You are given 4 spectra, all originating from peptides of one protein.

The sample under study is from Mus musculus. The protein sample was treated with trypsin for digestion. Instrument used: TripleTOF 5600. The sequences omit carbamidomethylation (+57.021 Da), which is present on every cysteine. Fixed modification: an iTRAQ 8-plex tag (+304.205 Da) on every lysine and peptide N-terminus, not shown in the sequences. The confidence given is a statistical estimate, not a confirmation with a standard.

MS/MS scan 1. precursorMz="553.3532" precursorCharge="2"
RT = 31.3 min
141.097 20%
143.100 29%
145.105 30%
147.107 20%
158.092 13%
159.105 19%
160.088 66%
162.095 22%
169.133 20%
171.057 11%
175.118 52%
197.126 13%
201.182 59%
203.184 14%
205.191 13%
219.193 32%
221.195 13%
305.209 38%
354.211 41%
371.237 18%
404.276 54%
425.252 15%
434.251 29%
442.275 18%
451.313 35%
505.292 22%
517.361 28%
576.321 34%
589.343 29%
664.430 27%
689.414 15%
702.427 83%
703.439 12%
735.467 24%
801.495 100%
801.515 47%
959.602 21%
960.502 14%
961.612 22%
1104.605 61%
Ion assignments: y1 = 175.118, y3 = 371.237, y4 = 442.275, y5 = 589.343, y6 = 702.427, b1 = 404.276, b2 = 517.361, b3 = 664.430, b4 = 735.467, y1-NH3 = 158.092, y3-NH3 = 354.211, y4-NH3 = 425.252, cleaved tag = 305.209
First choice: VLFAPVR (confidence 99%)

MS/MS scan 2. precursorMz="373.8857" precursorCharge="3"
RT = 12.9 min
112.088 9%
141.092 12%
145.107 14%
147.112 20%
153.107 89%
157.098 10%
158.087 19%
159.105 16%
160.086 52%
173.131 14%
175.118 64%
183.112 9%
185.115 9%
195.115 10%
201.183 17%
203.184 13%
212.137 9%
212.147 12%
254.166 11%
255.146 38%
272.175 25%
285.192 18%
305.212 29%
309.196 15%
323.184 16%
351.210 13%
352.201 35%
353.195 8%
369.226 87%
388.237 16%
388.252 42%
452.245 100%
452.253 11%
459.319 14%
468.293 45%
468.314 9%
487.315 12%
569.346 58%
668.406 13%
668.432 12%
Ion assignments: y1 = 175.118, y2 = 272.175, y3 = 369.226, y3^2 = 185.115, y4 = 468.293, y5 = 569.346, y6 = 668.406, b1 = 452.245, y2-NH3 = 255.146, y3-NH3 = 352.201, b2-CH4SO = 487.315, imm(R-NH3) = 112.088, cleaved tag = 305.212
First choice: M[Oxidation]VTVPPR (confidence 99%)

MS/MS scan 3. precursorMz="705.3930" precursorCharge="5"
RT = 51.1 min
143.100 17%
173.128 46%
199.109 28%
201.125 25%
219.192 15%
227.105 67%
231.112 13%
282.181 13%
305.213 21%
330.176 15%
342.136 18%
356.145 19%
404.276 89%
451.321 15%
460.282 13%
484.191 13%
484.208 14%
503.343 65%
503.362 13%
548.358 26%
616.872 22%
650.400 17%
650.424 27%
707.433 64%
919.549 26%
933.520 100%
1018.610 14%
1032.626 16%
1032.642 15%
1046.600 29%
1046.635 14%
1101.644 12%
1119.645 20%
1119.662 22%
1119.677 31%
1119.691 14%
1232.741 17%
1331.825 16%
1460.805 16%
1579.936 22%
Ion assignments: y1 = 451.321, y2 = 548.358, y6 = 919.549, y6^2 = 460.282, y7 = 1032.642, y8 = 1119.677, y9^2 = 616.872, y10 = 1331.825, y12 = 1579.936, b1 = 404.276, b2 = 503.343, b3 = 650.424, b4 = 707.433, b6 = 933.520, b7 = 1046.635, b9 = 1232.741, b11 = 1460.805, y8-H2O = 1101.644, a7 = 1018.610, internal PEE = 356.145, cleaved tag = 305.213
First choice: VVFGPELVSLDPEEQFTVLSLSAGRPK (confidence 99%)

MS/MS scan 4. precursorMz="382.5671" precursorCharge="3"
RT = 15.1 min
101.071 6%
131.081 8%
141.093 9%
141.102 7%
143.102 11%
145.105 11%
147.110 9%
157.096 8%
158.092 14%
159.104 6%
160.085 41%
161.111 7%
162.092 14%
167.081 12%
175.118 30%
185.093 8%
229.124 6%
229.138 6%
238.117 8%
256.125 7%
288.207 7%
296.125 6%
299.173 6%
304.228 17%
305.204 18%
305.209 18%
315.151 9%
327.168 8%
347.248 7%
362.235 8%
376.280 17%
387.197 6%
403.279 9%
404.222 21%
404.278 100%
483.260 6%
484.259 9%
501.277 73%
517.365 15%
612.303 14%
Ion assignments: y1 = 175.118, y4 = 404.222, y5 = 501.277, b1 = 404.278, b2 = 517.365, y1-NH3 = 158.092, y4-NH3 = 387.197, y5-H2O = 483.260, y5-NH3 = 484.259, y6-NH3 = 612.303, a1 = 376.280, internal PS-CO = 157.096, internal PS-H2O = 167.081, internal PS = 185.093, internal PSAA = 327.168, imm(Q) = 101.071, cleaved tag = 305.209
First choice: VLQPSAAR (confidence 99%)

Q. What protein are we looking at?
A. Major vault protein (Mvp, Q9EQK5).

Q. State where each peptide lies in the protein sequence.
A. VLFAPVR (43-49), MVTVPPR (50-56), VLQPSAAR (445-452), VVFGPELVSLDPEEQFTVLSLSAGRPK (480-506).

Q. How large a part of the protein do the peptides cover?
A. They cover 6% of the protein, 49 of its 861 residues.